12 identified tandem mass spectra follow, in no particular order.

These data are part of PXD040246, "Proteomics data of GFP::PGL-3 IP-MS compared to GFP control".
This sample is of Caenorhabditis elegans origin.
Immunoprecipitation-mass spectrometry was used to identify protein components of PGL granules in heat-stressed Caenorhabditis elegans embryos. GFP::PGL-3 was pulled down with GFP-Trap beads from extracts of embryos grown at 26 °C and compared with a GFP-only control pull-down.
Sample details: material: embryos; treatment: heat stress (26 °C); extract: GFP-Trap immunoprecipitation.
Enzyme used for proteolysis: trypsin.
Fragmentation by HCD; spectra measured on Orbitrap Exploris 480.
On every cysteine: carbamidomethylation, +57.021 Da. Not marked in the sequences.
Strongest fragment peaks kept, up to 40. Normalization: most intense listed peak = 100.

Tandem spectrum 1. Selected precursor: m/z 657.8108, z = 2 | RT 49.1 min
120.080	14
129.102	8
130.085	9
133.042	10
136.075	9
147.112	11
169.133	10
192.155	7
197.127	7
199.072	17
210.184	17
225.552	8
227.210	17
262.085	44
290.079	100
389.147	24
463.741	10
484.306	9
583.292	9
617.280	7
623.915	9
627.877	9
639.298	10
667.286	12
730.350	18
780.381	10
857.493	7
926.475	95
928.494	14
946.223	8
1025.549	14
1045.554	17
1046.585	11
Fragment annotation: Imm-F 120.080, y1-H2O 129.102, y1-NH3 130.085, a1 133.042, Imm-Y 136.075, y1 147.112, int VP-CO 169.133, int VP 197.127, a2 262.085, b2 290.079, b3 389.147, y7²⁺ 463.741, y4 583.292, int PVFCY 667.286, y5 730.350, y7 926.475, y8 1025.549
Candidate sequences:
#1 CEVPVFCYIK (confidence 0.90)

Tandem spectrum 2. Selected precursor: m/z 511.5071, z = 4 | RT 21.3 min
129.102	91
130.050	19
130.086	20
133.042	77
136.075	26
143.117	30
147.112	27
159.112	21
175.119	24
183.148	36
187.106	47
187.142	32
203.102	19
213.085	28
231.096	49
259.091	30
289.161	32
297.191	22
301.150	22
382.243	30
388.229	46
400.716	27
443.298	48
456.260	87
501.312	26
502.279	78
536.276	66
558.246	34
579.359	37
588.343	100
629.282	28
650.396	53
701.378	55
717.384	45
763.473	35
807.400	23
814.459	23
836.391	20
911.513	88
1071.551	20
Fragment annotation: y1-H2O 129.102, y1-NH3 130.086, Imm-C(cam) 133.042, y1 147.112, int PAK 297.191, y4 443.298, y8²⁺ 456.260, y9²⁺ 536.276, b5 558.246, b6 629.282, y6 701.378, y7 814.459, y8 911.513, y9 1071.551
Candidate sequences:
#1 GKENEAETLCPIEEPAKK (confidence 0.90)

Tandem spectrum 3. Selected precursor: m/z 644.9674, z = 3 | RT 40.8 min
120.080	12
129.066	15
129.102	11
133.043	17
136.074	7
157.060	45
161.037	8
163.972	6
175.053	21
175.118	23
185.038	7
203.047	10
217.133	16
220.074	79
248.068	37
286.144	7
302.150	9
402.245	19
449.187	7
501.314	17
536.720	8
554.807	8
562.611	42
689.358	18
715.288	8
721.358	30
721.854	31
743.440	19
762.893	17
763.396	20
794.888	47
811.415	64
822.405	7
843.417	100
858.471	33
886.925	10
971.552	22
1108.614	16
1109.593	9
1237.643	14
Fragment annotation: Imm-F 120.080, a1 133.043, y1 175.118, a2 220.074, b2 248.068, int PFG 302.150, y3 402.245, int PFGM(ox) 449.187, y4 501.314, y9²⁺ 554.807, y14³⁺ 562.611, y12-CH4SO²⁺ 689.358, int PFGM(ox)EH 715.288, y12²⁺ 721.358, y12²⁺ iso1 721.854, y6 743.440, y13-CH4SO²⁺ 762.893, y13-CH4SO²⁺ iso1 763.396, y13²⁺ 794.888, y14-CH4SO²⁺ 811.415, y14²⁺ 843.417, y7 858.471, y15²⁺ 886.925, y8 971.552, y9 1108.614, y10 1237.643
Candidate sequences:
#1 CSPFGM(ox)EHLDEIVVQR (confidence 0.99)

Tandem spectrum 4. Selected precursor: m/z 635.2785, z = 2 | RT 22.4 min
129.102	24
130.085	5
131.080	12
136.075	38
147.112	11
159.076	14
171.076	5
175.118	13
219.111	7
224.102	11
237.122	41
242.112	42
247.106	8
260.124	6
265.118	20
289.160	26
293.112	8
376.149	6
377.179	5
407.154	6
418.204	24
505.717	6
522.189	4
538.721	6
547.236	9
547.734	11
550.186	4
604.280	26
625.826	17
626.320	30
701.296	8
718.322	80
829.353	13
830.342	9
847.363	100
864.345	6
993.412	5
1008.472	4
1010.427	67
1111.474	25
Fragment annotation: a2 131.080, Imm-Y 136.075, b2 159.076, y1 175.118, int TY-CO 237.122, b3-H2O 242.112, int TY-H2O 247.106, b3 260.124, int TY 265.118, y2 289.160, int YE 293.112, int YEN 407.154, y3 418.204, y7²⁺ 505.717, y8-H2O²⁺ 547.236, y8-H2O²⁺ iso1 547.734, y4 604.280, y5-NH3 701.296, y5 718.322, y6-H2O 829.353, y6-NH3 830.342, y6 847.363, y7 1010.427, y8 1111.474
Candidate sequences:
#1 ASTYENWENR (confidence 0.99)

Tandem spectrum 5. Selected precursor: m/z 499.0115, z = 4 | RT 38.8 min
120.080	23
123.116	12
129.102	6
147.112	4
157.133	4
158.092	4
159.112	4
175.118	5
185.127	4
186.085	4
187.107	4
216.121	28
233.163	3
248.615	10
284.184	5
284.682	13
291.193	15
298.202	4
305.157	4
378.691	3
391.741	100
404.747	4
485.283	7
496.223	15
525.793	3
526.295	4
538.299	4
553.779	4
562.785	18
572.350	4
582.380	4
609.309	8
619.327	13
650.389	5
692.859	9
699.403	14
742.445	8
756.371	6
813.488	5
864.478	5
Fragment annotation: Imm-F 120.080, y1-NH3 158.092, y1 175.118, b4²⁺ 248.615, b5²⁺ 305.157, b6²⁺ 378.691, b4 496.223, y9-H2O²⁺ 553.779, y9²⁺ 562.785, b5 609.309, y10²⁺ 619.327, y11²⁺ 692.859, b6 756.371
Candidate sequences:
#1 SRHDIFLESTFSEIRR (confidence 0.90)

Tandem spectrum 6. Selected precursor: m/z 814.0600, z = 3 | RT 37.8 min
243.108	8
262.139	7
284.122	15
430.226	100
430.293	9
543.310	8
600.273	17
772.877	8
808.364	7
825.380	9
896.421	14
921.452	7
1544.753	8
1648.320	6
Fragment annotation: b2 243.108, y2 262.139, int PGE 284.122, y4 430.226, y5 543.310, b6 600.273, y14²⁺ 772.877, b9-NH3 808.364, b9 825.380, b10 896.421, y14 1544.753
Candidate sequences:
#1 NQTGAQPGAAPGEVTEEM(ox)LIPADK (confidence 0.90)

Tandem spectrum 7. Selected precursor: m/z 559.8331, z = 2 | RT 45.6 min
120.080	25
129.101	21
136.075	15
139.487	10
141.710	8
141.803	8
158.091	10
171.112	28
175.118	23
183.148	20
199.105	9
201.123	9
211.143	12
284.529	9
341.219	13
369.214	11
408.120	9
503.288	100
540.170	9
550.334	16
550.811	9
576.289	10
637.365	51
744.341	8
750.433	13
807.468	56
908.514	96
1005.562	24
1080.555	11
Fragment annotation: Imm-Y 136.075, y1-NH3 158.091, int GI 171.112, y1 175.118, a2 183.148, int PT 199.105, int IS 201.123, b2 211.143, a4 341.219, b4 369.214, y9²⁺ 503.288, y4 550.334, y5 637.365, y7 807.468, y8 908.514, y9 1005.562
Candidate sequences:
#1 LPTGISYLVR (confidence 0.99)

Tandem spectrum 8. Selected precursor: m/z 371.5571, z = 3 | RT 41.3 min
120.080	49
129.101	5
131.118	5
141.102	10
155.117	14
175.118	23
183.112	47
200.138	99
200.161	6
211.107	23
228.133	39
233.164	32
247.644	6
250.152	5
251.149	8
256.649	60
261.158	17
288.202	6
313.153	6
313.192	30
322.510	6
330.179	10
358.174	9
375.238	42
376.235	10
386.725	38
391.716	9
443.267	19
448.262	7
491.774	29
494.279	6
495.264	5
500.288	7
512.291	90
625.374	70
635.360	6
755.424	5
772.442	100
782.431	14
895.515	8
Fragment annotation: Imm-F 120.080, y1 175.118, a2 200.138, b2-NH3 211.107, b2 228.133, int IF-CO 233.164, y4-H2O²⁺ 247.644, int LH 251.149, y4²⁺ 256.649, int IF 261.158, y2 288.202, y5²⁺ 313.192, y6²⁺ 386.725, y7²⁺ 443.267, y8-NH3²⁺ 491.774, y4-H2O 494.279, y4-NH3 495.264, y8²⁺ 500.288, y4 512.291, y5 625.374, y6 772.442
Candidate sequences:
#1 LNIFLHSIR (confidence 0.99)

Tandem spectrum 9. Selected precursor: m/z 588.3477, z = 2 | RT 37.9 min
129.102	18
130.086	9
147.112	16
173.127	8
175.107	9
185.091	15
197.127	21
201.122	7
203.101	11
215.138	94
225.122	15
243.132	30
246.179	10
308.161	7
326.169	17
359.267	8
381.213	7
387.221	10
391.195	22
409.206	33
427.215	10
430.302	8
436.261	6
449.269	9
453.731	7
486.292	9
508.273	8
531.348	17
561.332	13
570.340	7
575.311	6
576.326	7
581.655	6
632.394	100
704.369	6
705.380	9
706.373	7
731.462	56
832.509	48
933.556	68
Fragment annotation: y1-H2O 129.102, y1-NH3 130.086, y1 147.112, int TV-CO 173.127, int TT-CO 175.107, int TT-H2O 185.091, int TV 201.122, int TT 203.101, a2 215.138, b2-H2O 225.122, b2 243.132, y2 246.179, b3-H2O 326.169, y3 359.267, int TTAL 387.221, b4-H2O 427.215, y4 430.302, y5 531.348, y6 632.394, y7 731.462, y8 832.509, y9 933.556
Candidate sequences:
#1 ELTTVTTALVK (confidence 0.99)

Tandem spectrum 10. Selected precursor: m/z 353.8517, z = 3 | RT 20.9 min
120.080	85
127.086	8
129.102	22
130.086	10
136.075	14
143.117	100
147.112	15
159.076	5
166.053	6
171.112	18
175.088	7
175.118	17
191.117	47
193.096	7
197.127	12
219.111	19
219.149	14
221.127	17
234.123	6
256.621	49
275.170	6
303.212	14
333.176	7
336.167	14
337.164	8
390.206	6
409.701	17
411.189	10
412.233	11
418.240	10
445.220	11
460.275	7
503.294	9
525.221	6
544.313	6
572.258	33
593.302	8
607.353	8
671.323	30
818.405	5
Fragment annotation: Imm-F 120.080, y1-H2O 129.102, y1-NH3 130.086, a2 143.117, y1 147.112, b2 171.112, int AF-CO 191.117, int AF 219.111, y2 275.170, y5²⁺ 336.167, y6²⁺ 409.701, y3 412.233, y7²⁺ 445.220, int VCHQ 525.221, y4 572.258, y5 671.323, y6 818.405
Candidate sequences:
#1 GLAFVCHQK (confidence 0.99)

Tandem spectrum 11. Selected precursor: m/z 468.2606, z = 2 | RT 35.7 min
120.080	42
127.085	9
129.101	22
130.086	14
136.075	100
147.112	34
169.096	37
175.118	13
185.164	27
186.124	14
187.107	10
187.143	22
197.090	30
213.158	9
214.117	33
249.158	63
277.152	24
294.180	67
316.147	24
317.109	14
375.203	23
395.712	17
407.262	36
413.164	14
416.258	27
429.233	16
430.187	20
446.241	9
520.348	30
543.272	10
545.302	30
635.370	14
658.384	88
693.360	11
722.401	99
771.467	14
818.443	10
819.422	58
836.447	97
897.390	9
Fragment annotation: Imm-F 120.080, y1-H2O 129.101, y1-NH3 130.086, y1 147.112, a2 186.124, b2-NH3 197.090, b2 214.117, y2-NH3 277.152, y2 294.180, int SDI 316.147, int NSD 317.109, y3 407.262, int SDIL 429.233, int NSDI 430.187, y4 520.348, y5 635.370, y6 722.401, y7-H2O 818.443, y7-NH3 819.422, y7 836.447
Candidate sequences:
#1 VNSDILFK (confidence 0.90)

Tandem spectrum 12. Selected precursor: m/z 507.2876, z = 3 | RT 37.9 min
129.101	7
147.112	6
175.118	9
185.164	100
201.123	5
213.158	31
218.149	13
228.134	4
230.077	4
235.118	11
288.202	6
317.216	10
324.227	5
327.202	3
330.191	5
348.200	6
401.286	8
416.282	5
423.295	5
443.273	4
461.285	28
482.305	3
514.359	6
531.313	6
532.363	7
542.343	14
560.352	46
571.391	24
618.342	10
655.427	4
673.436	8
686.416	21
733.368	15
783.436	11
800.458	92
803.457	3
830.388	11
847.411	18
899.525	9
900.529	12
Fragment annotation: y1-H2O 129.101, y1 147.112, y2-NH3 201.123, y2 218.149, b2 235.118, y3 317.216, int PIL 324.227, int VLN 327.202, b3-H2O 330.191, b3 348.200, y4 416.282, int PILV 423.295, b4-H2O 443.273, b4 461.285, y5 531.313, b5-H2O 542.343, b5 560.352, y6 618.342, b6-H2O 655.427, b6 673.436, y7 733.368, y8-NH3 830.388, y8 847.411
Candidate sequences:
#1 HPILVLNDSDVVAK (confidence 0.99)